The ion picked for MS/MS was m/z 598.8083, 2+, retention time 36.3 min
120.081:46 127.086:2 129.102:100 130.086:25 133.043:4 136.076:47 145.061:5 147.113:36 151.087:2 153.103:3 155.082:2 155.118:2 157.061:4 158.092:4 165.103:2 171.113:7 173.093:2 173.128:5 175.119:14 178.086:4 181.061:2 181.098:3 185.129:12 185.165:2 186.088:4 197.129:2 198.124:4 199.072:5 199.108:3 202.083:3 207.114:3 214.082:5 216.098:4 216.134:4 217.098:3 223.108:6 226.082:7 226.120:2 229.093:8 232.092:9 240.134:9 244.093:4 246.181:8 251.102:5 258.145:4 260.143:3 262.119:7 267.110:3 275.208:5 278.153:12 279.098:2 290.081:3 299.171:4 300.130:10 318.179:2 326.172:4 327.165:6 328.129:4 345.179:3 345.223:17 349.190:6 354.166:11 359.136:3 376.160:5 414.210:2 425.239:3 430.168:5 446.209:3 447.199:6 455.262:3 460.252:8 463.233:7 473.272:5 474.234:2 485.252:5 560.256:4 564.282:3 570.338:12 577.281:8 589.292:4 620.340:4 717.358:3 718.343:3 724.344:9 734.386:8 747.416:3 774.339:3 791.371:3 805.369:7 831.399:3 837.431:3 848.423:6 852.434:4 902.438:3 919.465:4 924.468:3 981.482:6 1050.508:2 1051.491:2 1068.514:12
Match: KSGSLFNNAMK - 0.99
Modifications: none
Chemical formula: C51H85N15O16S
Theoretical neutral mass: 1195.6019 Da
Error: +0.1 ppm
Cleavages seen: 10 of 10
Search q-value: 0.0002
Neutral mass: 1195.602 Da
Order not shown by the fragments: none
Identified fragments: 129.102 is y1-H2O+, 120.081 is imm. F, 147.113 is y1+, 130.086 is y1-NH3+, 1068.514 is y10+, 278.153 is y2+, 354.166 is y6-NH3++, 300.130 is int(NNA), 232.092 is int(SGS), 724.344 is y6+, 240.134 is int(GSL-H2O), 577.281 is y5+, 734.386 is b7+, 463.233 is y4+, 981.482 is y9+, 349.190 is y3+, 848.423 is b8+, 447.199 is int(FNNA), 376.160 is int(FNN), 473.272 is b5+, 214.082 is int(SGS-H2O), 620.340 is b6+, 258.145 is int(GSL), 216.134 is b2+, 198.124 is b2-H2O+, 919.465 is b9+, 831.399 is b8-NH3+, 199.108 is b2-NH3+, 345.179 is int(SGSL), 260.143 is y2-H2O+, 455.262 is b5-H2O+, 837.431 is y7+, 717.358 is b7-NH3+, 446.209 is y4-NH3+, 924.468 is y8+, 902.438 is b9-NH3+, 1051.491 is y10-NH3+, 1050.508 is b10+

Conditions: The enzyme used for digestion was trypsin. These spectra were measured on Q Exactive.